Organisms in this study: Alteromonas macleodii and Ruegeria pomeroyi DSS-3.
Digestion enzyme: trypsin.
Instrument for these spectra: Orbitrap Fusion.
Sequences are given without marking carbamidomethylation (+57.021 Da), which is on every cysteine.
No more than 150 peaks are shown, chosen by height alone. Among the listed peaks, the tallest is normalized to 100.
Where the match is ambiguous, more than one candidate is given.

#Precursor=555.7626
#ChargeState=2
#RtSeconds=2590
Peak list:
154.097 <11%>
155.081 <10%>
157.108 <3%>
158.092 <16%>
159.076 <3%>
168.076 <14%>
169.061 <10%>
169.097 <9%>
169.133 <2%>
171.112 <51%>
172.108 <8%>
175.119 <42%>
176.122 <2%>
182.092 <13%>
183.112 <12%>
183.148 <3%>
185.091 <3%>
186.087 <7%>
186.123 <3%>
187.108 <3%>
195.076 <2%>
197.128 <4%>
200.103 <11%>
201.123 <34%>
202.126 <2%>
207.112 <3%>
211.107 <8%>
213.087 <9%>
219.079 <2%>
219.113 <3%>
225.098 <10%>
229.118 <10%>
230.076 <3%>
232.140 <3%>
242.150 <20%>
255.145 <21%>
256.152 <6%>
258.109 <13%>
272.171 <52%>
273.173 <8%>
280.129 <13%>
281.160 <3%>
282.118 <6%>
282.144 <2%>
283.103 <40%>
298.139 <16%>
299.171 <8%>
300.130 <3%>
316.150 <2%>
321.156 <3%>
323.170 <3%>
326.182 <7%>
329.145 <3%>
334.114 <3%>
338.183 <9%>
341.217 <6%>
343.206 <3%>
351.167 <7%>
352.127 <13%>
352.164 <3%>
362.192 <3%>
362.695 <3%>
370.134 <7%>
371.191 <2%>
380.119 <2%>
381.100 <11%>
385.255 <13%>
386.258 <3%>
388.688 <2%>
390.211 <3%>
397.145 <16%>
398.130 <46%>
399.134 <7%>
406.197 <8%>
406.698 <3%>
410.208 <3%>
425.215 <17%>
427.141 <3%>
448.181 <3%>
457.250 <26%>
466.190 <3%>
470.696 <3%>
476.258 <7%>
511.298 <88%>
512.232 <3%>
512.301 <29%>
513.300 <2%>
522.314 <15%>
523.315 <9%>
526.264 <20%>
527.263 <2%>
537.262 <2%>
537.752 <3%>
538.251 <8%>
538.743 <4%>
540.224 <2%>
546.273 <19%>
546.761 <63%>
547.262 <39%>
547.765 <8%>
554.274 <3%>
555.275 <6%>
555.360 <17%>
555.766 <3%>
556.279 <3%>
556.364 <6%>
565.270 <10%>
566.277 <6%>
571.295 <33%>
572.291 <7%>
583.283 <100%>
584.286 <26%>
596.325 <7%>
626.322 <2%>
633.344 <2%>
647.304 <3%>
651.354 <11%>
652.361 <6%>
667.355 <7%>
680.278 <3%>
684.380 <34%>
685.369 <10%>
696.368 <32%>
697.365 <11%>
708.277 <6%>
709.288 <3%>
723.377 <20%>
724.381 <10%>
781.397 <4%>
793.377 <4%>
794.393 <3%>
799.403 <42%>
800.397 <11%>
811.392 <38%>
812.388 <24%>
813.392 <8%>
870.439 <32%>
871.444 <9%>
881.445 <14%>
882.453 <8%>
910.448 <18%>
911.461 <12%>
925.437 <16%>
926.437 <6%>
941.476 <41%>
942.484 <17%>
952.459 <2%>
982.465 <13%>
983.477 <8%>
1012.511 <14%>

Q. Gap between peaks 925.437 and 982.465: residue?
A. Observed 57.028, residue mass 57.021, matched to glycine (G).

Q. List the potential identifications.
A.
- QGNDLGTSYR, 0.99

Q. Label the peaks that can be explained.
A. y(1)-H2O+ = 157.11 | a(2)+ = 158.09 | b(2)-H2O+ = 168.08 | b(2)-NH3+ = 169.06 | y(1)+ = 175.12 | y(1)+ isotope = 176.12 | b(2)+ = 186.09 | b(3)-H2O+ = 282.12 | b(3)-NH3+ = 283.10 | b(3)+ = 300.13 | y(2)-NH3+ = 321.16 | y(2)+ = 338.18 | b(4)-H2O+ = 397.15 | b(4)-NH3+ = 398.13 | b(4)-NH3+ isotope = 399.13 | y(7)++ = 406.20 | y(7)++ isotope = 406.70 | y(3)+ = 425.22 | y(4)+ = 526.26 | y(4)+ isotope = 527.26 | parent-H2O++ = 546.76 | parent-H2O++ isotope = 547.26 | parent-H2O++ 2nd isotope = 547.77 | parent++ = 555.77 | y(5)-H2O+ = 565.27 | y(5)-H2O+ isotope = 566.28 | y(5)+ = 583.28 | y(5)+ isotope = 584.29 | y(6)+ = 696.37 | y(6)+ isotope = 697.37 | y(7)-H2O+ = 793.38 | y(7)+ = 811.39 | y(7)+ isotope = 812.39 | y(7)+ 2nd isotope = 813.39 | y(8)+ = 925.44 | y(8)+ isotope = 926.44 | y(9)+ = 982.47 | y(9)+ isotope = 983.48
Further peaks fit a co-eluting peptide: VAAADLNGQPR, charge 2, m/z 556.29; its peaks: b(2)+ = 171.11 | b(3)+ = 242.15 | y(2)+ = 272.17 | y(4)+ = 457.25 | y(5)+ = 571.30 | y(6)+ = 684.38 | y(7)+ = 799.40 | y(8)+ = 870.44 | y(9)+ = 941.48 | y(10)+ = 1012.51